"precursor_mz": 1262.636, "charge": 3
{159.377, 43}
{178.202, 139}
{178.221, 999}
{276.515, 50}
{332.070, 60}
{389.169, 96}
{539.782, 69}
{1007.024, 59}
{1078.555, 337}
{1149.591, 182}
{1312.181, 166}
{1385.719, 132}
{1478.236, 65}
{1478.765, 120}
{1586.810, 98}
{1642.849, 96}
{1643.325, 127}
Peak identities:
m/z 1078.555: y9+
m/z 539.782: y9++
m/z 1149.591: y10+
m/z 1312.181: y22++
m/z 1385.719: y23++
m/z 1478.236: y25++
m/z 1642.849: y28++
m/z 389.169: b4+
Candidate: ATDTINSQGQFPSYLETVTK[+114.0429]DILAPNLQWHAGR (0.60); none of these (0.40)

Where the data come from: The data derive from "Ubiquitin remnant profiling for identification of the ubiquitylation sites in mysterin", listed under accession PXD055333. The biological material was derived from Homo sapiens. Conditions of this sample: strain: HEK293T; material: cells; genotype: mysterin RING finger mutant (H4014N) overexpression; extract: K-ε-GG ubiquitin remnant peptide enrichment. For digestion, trypsin was used. Fragmentation was carried out by HCD, with Orbitrap Fusion Lumos as the instrument.